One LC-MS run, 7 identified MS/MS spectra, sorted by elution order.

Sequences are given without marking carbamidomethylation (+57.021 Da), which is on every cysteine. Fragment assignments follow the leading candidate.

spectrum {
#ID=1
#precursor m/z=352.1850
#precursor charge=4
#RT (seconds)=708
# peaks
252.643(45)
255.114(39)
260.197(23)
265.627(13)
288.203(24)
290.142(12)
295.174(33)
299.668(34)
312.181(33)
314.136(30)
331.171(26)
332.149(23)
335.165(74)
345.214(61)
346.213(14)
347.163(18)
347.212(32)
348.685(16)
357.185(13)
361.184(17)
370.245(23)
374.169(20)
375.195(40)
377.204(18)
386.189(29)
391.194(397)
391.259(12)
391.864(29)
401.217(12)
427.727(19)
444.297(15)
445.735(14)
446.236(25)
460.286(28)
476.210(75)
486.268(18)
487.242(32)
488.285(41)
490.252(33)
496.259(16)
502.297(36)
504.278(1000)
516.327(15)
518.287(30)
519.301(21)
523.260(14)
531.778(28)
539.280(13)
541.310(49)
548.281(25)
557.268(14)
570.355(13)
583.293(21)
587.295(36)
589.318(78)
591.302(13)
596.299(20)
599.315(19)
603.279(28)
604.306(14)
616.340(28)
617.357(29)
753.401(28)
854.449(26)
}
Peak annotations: 375.20 -> y3 +EAR, 488.29 -> y4 +L, 616.34 -> y5 +Q, 753.40 -> y6 +H, 377.20 -> y6(2+), 854.45 -> y7 +T, 427.73 -> y7(2+), 496.26 -> y8(2+) +H, 331.17 -> y8(3+), 531.78 -> y9(2+) +A, 596.30 -> y10(2+) +E, 357.19 -> y3-H2O, 599.32 -> y5-NH3, 299.67 -> y5-H2O(2+), 523.26 -> y9-NH3(2+), 587.30 -> y10-H2O(2+)
Plausible peptides: {"TLEAHTHQLEAR": "90%"}
Intensity explained: 13%
Residues the ladder does not order: T1-L2, E10-R12

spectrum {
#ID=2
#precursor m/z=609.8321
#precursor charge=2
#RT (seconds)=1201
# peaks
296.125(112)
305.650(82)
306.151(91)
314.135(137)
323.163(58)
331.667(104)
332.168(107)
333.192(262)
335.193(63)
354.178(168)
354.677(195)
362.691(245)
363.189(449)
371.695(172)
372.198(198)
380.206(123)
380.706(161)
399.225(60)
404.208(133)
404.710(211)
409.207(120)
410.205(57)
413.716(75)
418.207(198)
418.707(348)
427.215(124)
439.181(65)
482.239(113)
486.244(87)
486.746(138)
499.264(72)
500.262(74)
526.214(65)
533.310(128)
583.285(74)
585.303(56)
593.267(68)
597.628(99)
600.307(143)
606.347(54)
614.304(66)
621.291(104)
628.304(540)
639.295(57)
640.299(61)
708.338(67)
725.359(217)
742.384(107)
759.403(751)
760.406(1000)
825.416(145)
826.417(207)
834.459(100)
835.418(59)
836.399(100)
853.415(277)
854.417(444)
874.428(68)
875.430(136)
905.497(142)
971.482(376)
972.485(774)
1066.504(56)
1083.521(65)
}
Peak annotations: 335.19 -> y3 +TSK, 606.35 -> y6 +ATV, 834.46 -> y8 +DL, 905.50 -> y9 +A
Plausible peptides: {"AEIADLATVTSK": "90%"}
Intensity explained: 3%
Protein: Peptidase, M4 (Thermolysin) family (MXAN_2754, Q1D8Q2)
Protein positions: 285-296
Taxon: Myxococcus xanthus
Residues the ladder does not order: A1-I3, D5-L6, A7-V9, T10-K12
Probable co-eluting peptide: QVRDEPQPDPESIWK (3+), giving 333.19 -> y2, 499.26 -> b4, 533.31 -> y4, 628.30 -> b5, 725.36 -> b6, 759.40 -> y6, 853.42 -> b7, 874.43 -> y7, 971.48 -> y8

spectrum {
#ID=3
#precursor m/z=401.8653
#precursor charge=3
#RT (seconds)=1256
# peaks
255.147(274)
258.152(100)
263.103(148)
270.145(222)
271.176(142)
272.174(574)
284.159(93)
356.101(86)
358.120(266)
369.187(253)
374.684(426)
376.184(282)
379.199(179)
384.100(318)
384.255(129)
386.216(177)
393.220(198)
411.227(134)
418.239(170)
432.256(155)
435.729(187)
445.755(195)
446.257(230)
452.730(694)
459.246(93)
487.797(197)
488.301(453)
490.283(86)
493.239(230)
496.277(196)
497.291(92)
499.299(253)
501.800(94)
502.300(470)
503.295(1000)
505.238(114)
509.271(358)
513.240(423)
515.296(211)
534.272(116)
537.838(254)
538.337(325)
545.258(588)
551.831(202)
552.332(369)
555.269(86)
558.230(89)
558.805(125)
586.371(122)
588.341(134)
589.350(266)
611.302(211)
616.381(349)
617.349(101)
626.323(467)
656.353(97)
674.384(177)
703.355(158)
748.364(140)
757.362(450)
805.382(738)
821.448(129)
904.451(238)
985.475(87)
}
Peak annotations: 376.18 -> y3 +NDK, 513.24 -> y4 +H, 626.32 -> y5 +L, 757.36 -> y6 +M, 435.73 -> y7(2+) +L, 985.48 -> y8 +D, 493.24 -> y8(2+)
Plausible peptides: {"AFDLMLHNDK": "90%"}
Intensity explained: 13%
Residues the ladder does not order: A1-F2, N8-K10
Probable co-eluting peptide: STLVGHDTFTK (3+), giving 496.28 -> y4, 611.30 -> y5, 748.36 -> y6, 805.38 -> y7, 904.45 -> y8

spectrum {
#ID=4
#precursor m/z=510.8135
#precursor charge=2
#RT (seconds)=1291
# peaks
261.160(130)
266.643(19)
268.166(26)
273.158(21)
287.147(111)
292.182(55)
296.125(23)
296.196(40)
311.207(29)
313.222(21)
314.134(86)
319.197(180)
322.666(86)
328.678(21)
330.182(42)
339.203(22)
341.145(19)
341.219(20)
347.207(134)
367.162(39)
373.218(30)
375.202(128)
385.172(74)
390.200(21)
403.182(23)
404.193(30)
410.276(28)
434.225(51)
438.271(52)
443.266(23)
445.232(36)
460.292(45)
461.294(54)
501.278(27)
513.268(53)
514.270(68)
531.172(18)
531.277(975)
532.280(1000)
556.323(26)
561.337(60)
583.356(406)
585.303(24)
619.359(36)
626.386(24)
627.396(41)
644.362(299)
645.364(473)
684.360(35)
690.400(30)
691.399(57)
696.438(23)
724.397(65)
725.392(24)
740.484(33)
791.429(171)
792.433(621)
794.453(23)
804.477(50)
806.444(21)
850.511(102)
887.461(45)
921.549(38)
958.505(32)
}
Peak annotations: 373.22 -> y3 +PTR, 583.36 -> y5 +PL, 292.18 -> y5(2+), 696.44 -> y6 +I, 850.51 -> y8 +GP, 921.55 -> y9 +A, 438.27 -> b5, 410.28 -> a5
Plausible peptides: {"VAGPIPLPTR": "90%"}
Intensity explained: 11%
Protein: Small ribosomal subunit protein uS10 (rpsJ, Q1D775)
Protein positions: 36-45
Taxon: Myxococcus xanthus
Residues the ladder does not order: G3-P4, P6-L7, P8-R10
Probable co-eluting peptide: GGLFIPDTAK (2+), giving 319.20 -> y3, 375.20 -> b4, 434.23 -> y4, 531.28 -> y5, 644.36 -> y6, 791.43 -> y7

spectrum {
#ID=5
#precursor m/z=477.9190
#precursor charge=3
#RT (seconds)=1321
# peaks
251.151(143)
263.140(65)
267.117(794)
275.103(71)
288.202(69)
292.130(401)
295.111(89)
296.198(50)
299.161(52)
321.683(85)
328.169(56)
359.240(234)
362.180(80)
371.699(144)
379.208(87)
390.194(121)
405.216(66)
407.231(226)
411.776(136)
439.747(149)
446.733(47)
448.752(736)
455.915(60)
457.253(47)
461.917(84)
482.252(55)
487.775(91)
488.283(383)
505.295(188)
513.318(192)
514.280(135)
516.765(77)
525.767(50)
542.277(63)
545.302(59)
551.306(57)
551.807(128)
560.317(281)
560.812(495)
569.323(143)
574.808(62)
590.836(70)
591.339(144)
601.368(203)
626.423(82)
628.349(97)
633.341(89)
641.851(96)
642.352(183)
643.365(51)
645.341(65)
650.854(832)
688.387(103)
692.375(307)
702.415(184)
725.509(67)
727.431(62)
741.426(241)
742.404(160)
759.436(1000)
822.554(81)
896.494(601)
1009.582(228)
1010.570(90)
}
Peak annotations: 288.20 -> y2 +LR, 359.24 -> y3 +A, 488.28 -> y4 +E, 601.37 -> y5 +I, 702.42 -> y6 +T, 759.44 -> y7 +G, 896.49 -> y8 +H, 448.75 -> y8(2+), 1009.58 -> y9 +L, 505.30 -> y9(2+), 569.32 -> y10(2+) +Q, 650.85 -> y11(2+) +Y, 295.11 -> b2 +MY, 741.43 -> y7-H2O, 742.40 -> y7-NH3, 439.75 -> y8-H2O(2+), 560.32 -> y10-H2O(2+), 560.81 -> y10-NH3(2+), 641.85 -> y11-H2O(2+), 267.12 -> a2, 251.15 -> int LH, 292.13 -> int YQ, 379.21 -> int QLH, 405.22 -> int YQL
Plausible peptides: {"MYQLHGTIEALR": "99%"}
Intensity explained: 67%
Protein: Fused isobutyryl-CoA mutase (icmF, A0A7Y4MQV6)
Protein positions: 465-476
Taxon: Myxococcus xanthus
Residues the ladder does not order: L11-R12

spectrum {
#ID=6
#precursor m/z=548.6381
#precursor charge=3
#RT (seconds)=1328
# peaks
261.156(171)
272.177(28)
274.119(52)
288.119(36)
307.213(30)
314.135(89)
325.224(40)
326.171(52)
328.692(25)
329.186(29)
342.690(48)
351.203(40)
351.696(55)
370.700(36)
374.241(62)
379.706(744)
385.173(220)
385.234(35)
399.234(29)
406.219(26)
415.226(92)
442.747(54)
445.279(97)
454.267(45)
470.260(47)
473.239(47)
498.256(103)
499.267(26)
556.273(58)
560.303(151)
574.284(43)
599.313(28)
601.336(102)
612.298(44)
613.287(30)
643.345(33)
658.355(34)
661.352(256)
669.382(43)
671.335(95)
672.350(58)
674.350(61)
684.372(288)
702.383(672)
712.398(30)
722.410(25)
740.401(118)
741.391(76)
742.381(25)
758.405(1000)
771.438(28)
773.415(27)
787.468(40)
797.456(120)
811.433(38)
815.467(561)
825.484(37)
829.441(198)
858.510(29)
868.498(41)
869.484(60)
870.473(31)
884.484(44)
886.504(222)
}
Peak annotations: 261.16 -> y2 +NK, 374.24 -> y3 +I, 445.28 -> y4 +A, 560.30 -> y5 +D, 661.35 -> y6 +T, 758.41 -> y7 +P, 379.71 -> y7(2+), 829.44 -> y8 +A, 415.23 -> y8(2+), 325.22 -> b3 +KPV, 454.27 -> b4 +E, 601.34 -> b5 +F, 702.38 -> b6 +T, 351.70 -> b6(2+), 815.47 -> b7 +I, 886.50 -> b8 +A, 643.35 -> y6-H2O, 740.40 -> y7-H2O, 370.70 -> y7-H2O(2+), 811.43 -> y8-H2O, 406.22 -> y8-H2O(2+), 307.21 -> b3-H2O, 684.37 -> b6-H2O, 342.69 -> b6-H2O(2+), 797.46 -> b7-H2O, 399.23 -> b7-H2O(2+), 868.50 -> b8-H2O, 869.48 -> b8-NH3, 787.47 -> a7, 858.51 -> a8, 288.12 -> int TDA, 314.14 -> int PTD, 326.17 -> int PVE, 385.17 -> int APTD, 473.24 -> int PVEF, 498.26 -> int PTDAI, 574.28 -> int PVEFT, 612.30 -> int PTDAIN
Plausible peptides: {"KPVEFTIAPTDAINK": "99%"}
Intensity explained: 85%
Residues the ladder does not order: K1-V3, N14-K15

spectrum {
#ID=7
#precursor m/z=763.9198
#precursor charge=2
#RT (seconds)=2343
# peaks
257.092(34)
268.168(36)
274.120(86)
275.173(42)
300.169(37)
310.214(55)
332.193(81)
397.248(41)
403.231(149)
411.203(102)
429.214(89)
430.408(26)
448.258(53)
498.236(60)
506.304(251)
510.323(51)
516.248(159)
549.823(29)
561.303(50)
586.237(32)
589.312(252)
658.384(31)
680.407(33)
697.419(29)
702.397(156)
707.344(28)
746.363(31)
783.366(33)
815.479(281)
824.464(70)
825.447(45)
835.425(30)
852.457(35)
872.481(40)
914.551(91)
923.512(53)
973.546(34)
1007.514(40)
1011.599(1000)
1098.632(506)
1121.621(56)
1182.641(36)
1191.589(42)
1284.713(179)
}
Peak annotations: 275.17 -> y3 +GAK, 332.19 -> y4 +G, 403.23 -> y5 +A, 589.31 -> y6 +W, 702.40 -> y7 +L, 815.48 -> y8 +L, 914.55 -> y9 +V, 1011.60 -> y10 +P, 506.30 -> y10(2+), 1098.63 -> y11 +S, 549.82 -> y11(2+), 1284.71 -> y12 +W, 429.21 -> b3 +ELW, 516.25 -> b4 +S, 825.45 -> b7 +PVL, 411.20 -> b3-H2O, 498.24 -> b4-H2O, 274.12 -> int WS, 300.17 -> int LW, 310.21 -> int PVL, 397.25 -> int SPVL
Plausible peptides: {"ELWSPVLLWAGGAK": "99%"}
Intensity explained: 80%
Residues the ladder does not order: E1-L2, G12-K14

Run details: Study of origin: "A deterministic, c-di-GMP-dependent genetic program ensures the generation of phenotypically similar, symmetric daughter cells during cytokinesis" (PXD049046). Sample species: Myxococcus xanthus. Sample details: material: cells; treatment: biotin 100 µM and cephalexin 35 µg/ml; time: 4 h; medium: 1% CTT liquid medium; extract: streptavidin enrichment of biotinylated proteins, on-bead tryptic digest. The protease used was trypsin. Instrument: Orbitrap Exploris 480 (fragmentation by HCD).